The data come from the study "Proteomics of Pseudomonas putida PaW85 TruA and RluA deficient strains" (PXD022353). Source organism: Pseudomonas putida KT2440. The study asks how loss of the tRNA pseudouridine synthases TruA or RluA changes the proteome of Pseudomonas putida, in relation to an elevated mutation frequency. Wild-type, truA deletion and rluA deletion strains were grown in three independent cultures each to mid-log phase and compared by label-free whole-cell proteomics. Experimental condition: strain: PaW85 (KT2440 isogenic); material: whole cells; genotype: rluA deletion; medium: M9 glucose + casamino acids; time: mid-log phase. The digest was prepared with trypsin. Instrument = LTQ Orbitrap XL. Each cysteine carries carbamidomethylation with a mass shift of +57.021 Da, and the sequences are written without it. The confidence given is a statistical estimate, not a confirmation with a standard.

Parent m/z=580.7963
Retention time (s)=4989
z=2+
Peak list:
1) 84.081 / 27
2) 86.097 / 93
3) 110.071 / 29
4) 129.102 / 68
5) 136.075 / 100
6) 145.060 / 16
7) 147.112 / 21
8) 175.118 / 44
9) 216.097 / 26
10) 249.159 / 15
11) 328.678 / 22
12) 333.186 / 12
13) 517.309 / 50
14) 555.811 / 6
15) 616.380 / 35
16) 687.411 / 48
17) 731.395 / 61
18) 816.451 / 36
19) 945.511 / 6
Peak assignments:
y1 +R	175.12
y3 +AS	333.19
y5 +AI	517.31
y6 +V	616.38
y7 +A	687.41
y8 +E	816.45
b2 +SG	145.06
b3 +A	216.10
immonium L/I	86.10
Suggested sequence: SGAEEAVAIASR
Conf.: firm
Also possible: -
PTMs: none
Molecular formula: C47H81N15O19
Precursor error: -4.5 ppm
Share of listed intensity explained: 50%
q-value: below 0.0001
Taxon: Pseudomonas putida
Stretches of unproven order: S1-G2, A8-I9, A10-S11